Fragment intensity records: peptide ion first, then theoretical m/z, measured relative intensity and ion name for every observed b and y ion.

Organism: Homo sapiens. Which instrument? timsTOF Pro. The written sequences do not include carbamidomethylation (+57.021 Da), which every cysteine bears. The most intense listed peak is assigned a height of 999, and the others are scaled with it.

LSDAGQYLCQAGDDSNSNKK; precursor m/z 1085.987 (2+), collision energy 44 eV
#1 444.209=966 "b5"
#2 572.267=380 "b6"
#3 590.326=347 "y5"
#4 677.358=520 "y6"
#5 735.331=636 "b7"
#6 792.385=636 "y7"
#7 848.415=545 "b8"
#8 964.433=627 "y9"
#9 1008.445=570 "b9"
#10 1035.470=553 "y10"
#11 1136.504=999 "b10"
#12 1163.529=570 "y11"
#13 1207.541=561 "b11"
#14 1436.643=363 "y13"

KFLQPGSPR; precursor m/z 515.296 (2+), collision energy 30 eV
#1 272.172=96 "y2"
#2 276.171=84 "b2"
#3 359.204=77 "y3"
#4 389.255=71 "b3"
#5 416.225=130 "y4"
#6 513.278=982 "y5"
#7 517.313=96 "b4"
#8 614.366=44 "b5"
#9 641.337=813 "y6"
#10 671.388=41 "b6"
#11 754.421=999 "y7"
#12 758.420=67 "b7"
#13 855.472=5 "b8"
#14 901.489=739 "y8"

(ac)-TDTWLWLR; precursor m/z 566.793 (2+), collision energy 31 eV
#1 360.140=782 "b3"
#2 474.282=906 "y3"
#3 546.219=736 "b4"
#4 587.366=999 "y4"
#5 958.467=736 "b7"

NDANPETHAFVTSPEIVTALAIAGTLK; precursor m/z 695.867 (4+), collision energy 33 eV
#1 301.114=450 "b3"
#2 415.157=680 "b4"
#3 418.266=518 "y4"
#4 489.303=999 "y5"
#5 598.770=812 "b11^2"
#6 602.387=524 "y6"
#7 649.294=256 "b12^2"
#8 673.424=506 "y7"
#9 786.508=350 "y8"
#10 805.858=656 "b15^2"
#11 857.545=562 "y9"
#12 958.593=137 "y10"
#13 1057.662=387 "y11"
#14 1297.581=518 "b12"